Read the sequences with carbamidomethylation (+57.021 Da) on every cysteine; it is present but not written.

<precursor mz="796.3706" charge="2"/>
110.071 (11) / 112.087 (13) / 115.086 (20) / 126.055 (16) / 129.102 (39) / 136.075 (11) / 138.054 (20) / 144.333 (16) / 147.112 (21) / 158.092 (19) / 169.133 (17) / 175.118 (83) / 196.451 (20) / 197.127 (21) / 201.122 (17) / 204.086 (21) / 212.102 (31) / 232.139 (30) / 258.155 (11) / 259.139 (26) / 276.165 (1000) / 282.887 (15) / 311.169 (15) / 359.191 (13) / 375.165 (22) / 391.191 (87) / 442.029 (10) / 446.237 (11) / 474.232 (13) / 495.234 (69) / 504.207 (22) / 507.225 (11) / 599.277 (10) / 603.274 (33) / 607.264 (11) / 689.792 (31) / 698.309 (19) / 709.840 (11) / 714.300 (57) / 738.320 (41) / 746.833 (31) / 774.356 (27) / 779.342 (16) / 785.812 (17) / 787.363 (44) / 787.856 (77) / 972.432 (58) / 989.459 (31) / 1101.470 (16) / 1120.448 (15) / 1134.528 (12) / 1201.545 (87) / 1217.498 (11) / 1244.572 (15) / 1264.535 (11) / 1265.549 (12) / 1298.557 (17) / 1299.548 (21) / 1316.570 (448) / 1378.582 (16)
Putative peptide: VPNYEPRETDDTR
Confidence: confident
Molecular formula: C66H102N20O26; Calculated mass: 1590.7274 Da; Precursor mass error: -0.5 ppm; Backbone bonds with an ion: 9 of 12; Source protein: Periplakin (PPL, A0A671V0I1); Location: 749-761; Observed mass: 1590.727 Da
Ion assignments:
112.087  imm. R-NH3
136.075  imm. Y
158.092  y1-NH3
169.133  a2
175.118  y1
197.127  b2
212.102  internal PN
258.155  y2-H2O
259.139  y2-NH3
276.165  y2
311.169  b3
375.165  internal PNY
391.191  y3
446.237  a4
474.232  b4
495.234  y8^2
504.207  internal PNYE
599.277  internal PRETD
603.274  b5
607.264  y5
689.792  y11-NH3^2
698.309  y11^2
714.300  internal PRETDD
738.320  y12-NH3^2
746.833  y12^2
787.363  p-H2O^2
787.856  p-NH3^2
972.432  y8-NH3
989.459  y8
1101.470  y9-NH3
1201.545  b10
1264.535  y10-NH3
1265.549  y10-NH3 13C
1298.557  b11-H2O
1299.548  b11-NH3
1316.570  b11
1378.582  y11-NH3

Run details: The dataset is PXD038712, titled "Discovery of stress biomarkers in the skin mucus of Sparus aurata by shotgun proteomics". Sample species: Sparus aurata. Skin mucus diluted, solubilised with DTT/EDTA buffer, cleaned up with a 2D clean-up kit, SP3 preparation, trypsin/LysC digestion; nanoLC C18 (50 cm) on Q Exactive, positive DDA top-10 HCD. Digestion enzyme: trypsin. Instrument: Q Exactive.